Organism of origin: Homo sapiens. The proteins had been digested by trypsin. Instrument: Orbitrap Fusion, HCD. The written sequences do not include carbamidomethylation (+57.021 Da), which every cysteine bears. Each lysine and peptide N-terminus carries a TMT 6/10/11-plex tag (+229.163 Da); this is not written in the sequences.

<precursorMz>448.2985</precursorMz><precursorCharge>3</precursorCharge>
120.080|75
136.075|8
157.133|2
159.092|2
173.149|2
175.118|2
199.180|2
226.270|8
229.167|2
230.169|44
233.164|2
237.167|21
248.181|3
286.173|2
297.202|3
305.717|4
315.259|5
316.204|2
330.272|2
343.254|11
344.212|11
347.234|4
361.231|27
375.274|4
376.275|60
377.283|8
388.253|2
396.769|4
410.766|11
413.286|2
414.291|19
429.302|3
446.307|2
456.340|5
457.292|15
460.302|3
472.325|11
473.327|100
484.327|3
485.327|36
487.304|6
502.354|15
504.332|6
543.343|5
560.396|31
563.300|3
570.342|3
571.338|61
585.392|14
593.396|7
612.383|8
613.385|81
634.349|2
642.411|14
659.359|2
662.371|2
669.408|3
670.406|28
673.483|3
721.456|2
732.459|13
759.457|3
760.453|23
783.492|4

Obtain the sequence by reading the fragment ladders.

Neutral mass 1341.874 Da (precursor m/z 448.2985, 3+).

y ladder, starting at 19.018 for water plus a proton, read from the C-terminus:
y1 376.275: +357.257 = K(+229.16)
y3 560.396: +184.121 = maybe A + L/I; order not shown
y4 673.483: +113.087 = L/I
From the last y ion to the whole peptide (MH+): 669.40 = a stretch of undetermined residues

b series (read from the N-terminus; start 1.007, a proton):
b1 344.212: +343.205 = N with the terminal +229.16
b2 457.292: +113.080 = L/I
b3 571.338: +114.046 = N
b4 670.406: +99.068 = V
b5 783.492: +113.086 = L/I
From: last b ion; to: whole peptide (MH+ - H2O); difference: 541.38 = a stretch of undetermined residues

Sequence with mass gaps: NLNVL<184.121>K. Read L as L or I.

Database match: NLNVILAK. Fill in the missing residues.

184.121: LA, 184.121 by calculation
Its calculated mass is 1341.875 Da, and the precursor gives 1341.874.

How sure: 98%
Interpreted peaks: cleaved tag = 230.17, b(1) = 344.21, y(1) = 376.28, a(2) = 429.30, b(2) = 457.29, a(3) = 543.34, y(3) = 560.40, b(3) = 571.34, a(4) = 642.41, b(4) = 670.41, y(4) = 673.48, b(5) = 783.49